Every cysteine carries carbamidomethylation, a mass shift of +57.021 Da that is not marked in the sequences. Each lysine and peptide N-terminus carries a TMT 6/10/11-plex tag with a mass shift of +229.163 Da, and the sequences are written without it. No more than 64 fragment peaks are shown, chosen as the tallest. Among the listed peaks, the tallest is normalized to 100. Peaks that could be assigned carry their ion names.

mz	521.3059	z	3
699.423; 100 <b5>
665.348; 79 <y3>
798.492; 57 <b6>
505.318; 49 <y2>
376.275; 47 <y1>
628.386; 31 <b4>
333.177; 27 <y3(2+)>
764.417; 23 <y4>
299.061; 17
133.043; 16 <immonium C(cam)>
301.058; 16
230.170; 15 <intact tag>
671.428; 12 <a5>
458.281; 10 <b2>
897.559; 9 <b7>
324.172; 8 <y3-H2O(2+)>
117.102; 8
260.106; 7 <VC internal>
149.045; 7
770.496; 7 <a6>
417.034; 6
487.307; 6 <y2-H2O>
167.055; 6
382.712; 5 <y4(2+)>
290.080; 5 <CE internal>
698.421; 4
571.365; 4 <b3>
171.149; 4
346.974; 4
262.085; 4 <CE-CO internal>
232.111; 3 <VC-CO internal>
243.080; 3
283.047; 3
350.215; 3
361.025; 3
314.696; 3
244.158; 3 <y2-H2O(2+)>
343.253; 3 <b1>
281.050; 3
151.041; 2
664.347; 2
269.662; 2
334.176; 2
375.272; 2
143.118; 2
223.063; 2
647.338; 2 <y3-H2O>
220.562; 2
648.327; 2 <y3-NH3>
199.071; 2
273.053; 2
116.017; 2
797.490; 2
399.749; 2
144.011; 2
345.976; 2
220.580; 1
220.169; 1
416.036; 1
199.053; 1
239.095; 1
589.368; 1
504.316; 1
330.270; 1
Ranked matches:
  LDLGAVVCEK (99%)
PTMs: only the fixed ones
Elemental formula: C63[13C]8H122N14[15N]2O20S
Theoretical neutral mass: 1560.8951 Da
Precursor error: +0.5 ppm
Share of listed intensity explained: 80%
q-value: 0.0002
Protein's organism: Oceanidesulfovibrio marinus
Neutral mass: 1560.896 Da
Residues whose order the peaks leave open: none

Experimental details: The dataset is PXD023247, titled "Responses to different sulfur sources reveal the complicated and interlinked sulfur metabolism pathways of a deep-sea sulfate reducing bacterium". Taxonomy: Oceanidesulfovibrio marinus. Sample details: run type: fraction series; strain: CS1; material: cells. Cleaved with trypsin. The instrument was Q Exactive Plus, and the fragmentation method was HCD.